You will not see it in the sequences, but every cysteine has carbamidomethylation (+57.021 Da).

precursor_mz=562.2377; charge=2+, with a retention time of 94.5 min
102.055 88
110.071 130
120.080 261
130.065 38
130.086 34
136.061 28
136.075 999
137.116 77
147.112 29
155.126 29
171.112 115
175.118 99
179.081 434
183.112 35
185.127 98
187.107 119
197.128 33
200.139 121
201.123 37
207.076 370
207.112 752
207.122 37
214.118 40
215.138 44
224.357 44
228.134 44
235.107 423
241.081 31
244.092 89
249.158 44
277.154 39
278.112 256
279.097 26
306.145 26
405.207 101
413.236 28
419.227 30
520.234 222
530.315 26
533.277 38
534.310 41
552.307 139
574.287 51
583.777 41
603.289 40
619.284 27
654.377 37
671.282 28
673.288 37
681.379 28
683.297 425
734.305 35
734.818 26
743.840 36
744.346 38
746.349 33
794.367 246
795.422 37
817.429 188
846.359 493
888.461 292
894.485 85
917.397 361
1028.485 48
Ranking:
* (carb)-YAYYDTER (very high, 99%)
Modifications: carbamylation on the N-terminus
Molecular formula: C50H66N12O18
Mass error: -0.9 ppm
Cleavages seen: 6 of 7
Source protein: Eukaryotic translation initiation factor 3 subunit F (EIF3F, O00303)
Protein positions: 239-246
Organism: Homo sapiens
Measured neutral mass: 1122.461 Da
Annotated peaks: Imm-Y 136.075, internal AY-CO 207.112, y6 846.359, a1 179.081, y5 683.297, internal AY 235.107, b1 207.076, y7 917.397, b2 278.112, y4 520.234, y3 405.207, y1 175.118, Imm-E 102.055, internal YD 279.097

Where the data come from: The sample was prepared from Homo sapiens. The protease here was trypsin. Acquired with HCD fragmentation.